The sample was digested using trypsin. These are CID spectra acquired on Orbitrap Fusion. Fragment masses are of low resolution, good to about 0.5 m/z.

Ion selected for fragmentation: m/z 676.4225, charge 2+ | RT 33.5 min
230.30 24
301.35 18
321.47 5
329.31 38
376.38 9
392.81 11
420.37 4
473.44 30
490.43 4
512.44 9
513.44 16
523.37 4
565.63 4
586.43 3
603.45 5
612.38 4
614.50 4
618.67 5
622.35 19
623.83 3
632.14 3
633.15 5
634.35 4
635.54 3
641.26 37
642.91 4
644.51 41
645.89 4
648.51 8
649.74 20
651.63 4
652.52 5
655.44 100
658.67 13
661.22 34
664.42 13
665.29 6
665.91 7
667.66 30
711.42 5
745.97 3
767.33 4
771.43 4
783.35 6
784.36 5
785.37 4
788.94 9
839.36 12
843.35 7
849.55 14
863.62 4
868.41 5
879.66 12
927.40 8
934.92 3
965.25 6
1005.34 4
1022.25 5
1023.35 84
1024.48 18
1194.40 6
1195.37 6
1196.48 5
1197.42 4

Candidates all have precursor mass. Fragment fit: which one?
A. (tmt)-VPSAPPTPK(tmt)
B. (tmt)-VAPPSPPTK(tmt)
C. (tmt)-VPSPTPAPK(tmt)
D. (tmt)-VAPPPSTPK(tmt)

Answer: C
Matched fragment ions of the b and y series: 9 for A, 4 for B, 12 for C and 7 for D.

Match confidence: fairly confident, 95%
Fragment annotation: [(376.38, "y(1)"), (473.44, "y(2)"), (641.26, "y(4)"), (321.47, "y(4)++"), (839.36, "y(6)"), (420.37, "y(6)++"), (1023.35, "y(8)"), (512.44, "y(8)++"), (329.31, "b(1)"), (513.44, "b(3)"), (711.42, "b(5)"), (879.66, "b(7)"), (301.35, "a(1)"), (667.66, "parent-H2O++"), (1024.48, "y(8) isotope")]